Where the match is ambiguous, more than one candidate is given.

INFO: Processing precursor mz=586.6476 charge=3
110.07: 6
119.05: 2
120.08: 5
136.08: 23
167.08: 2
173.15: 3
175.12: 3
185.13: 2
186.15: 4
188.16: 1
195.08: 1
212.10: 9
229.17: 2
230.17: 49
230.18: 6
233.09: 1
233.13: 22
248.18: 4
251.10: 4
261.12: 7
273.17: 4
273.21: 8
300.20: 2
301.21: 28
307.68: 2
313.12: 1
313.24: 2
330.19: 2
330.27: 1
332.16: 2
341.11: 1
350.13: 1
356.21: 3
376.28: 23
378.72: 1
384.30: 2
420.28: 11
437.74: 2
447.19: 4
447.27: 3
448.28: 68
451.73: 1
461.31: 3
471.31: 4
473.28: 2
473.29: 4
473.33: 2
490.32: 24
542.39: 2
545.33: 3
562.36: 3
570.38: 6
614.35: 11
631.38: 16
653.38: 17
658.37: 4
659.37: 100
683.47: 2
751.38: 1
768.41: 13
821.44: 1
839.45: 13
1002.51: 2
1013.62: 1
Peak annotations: 376.28 -> y(1) +K(tmt) | 490.32 -> y(2) +N | 653.38 -> y(3) +Y | 768.41 -> y(4) +D | 839.45 -> y(5) +A | 1002.51 -> y(6) +Y | 301.21 -> b(1) +(tmt)-A | 448.28 -> b(2) +F | 545.33 -> b(3) +P | 659.37 -> b(4) +N | 473.29 -> y(2)-NH3 | 751.38 -> y(4)-NH3 | 821.44 -> y(5)-H2O | 273.21 -> a(1) | 420.28 -> a(2) | 631.38 -> a(4) | 212.10 -> int(PN) | 233.13 -> int(PY-CO) | 261.12 -> int(PY) | 332.16 -> int(PYA) | 350.13 -> int(YAD) | 447.19 -> int(PYAD) | 120.08 -> F immonium | 136.08 -> Y immonium | 230.17 -> whole tag
Sequence: (tmt)-AFPNPYADYNK(tmt)
Posterior probability: 99%
Other contenders: nothing close
Modified residues: a TMT 6/10/11-plex tag on the N-terminus and a TMT 6/10/11-plex tag on K11 | Calculated monoisotopic mass: 1756.9190 Da | Mass error: +1.1 ppm | Intensity explained: 81% | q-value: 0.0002 | Protein match: Glutathione S-transferase LANCL1 (LANCL1, O43813) | Residues: 5-15 | Taxon: Homo sapiens

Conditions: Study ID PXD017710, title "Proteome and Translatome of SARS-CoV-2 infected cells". The sample analysed here came from Homo sapiens. Methanol/chloroform precipitation, urea lysis, LysC/trypsin digestion, C18 SepPak desalting, TMT labelling, pooling, high-pH reversed-phase fractionation (8 fractions); Q Exactive HF. The sample: run type: fraction series; material: cells; fraction: 5. enzyme=trypsin. Spectra were acquired by HCD fragmentation; the instrument was Q Exactive HF.